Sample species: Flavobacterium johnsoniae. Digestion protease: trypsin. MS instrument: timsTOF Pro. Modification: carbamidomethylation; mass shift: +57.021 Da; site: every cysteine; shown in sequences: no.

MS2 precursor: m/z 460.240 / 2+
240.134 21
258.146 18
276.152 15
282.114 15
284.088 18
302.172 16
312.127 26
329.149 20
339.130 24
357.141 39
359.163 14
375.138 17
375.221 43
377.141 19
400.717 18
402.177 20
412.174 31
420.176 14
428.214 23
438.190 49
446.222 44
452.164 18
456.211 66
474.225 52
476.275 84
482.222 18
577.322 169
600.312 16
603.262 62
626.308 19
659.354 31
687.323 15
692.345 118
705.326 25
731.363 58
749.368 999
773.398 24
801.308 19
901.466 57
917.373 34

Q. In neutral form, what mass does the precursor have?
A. 918.465 Da = 2 × (m/z − 1.00728).

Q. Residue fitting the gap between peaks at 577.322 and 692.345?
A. That is a gap of 115.023, so it matches aspartate (D) (residue mass 115.027).

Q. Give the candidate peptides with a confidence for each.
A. GIGDTTVEK - 0.99

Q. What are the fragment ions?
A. 258.146: y2-H2O, 276.152: y2, 302.172: int TTV, 375.221: y3, 476.275: y4, 577.322: y5, 626.308: b7-H2O, 692.345: y6, 731.363: y7-H2O, 749.368: y7

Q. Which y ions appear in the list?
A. y2, y3, y4, y5, y6 and y7.

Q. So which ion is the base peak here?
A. Peak m/z 749.368 -> y7: the last 7 residues (GDTTVEK), charge 1+.

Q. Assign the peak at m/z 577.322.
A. m/z 577.322 corresponds to y5, i.e. the last 5 residues (TTVEK), charge 1+.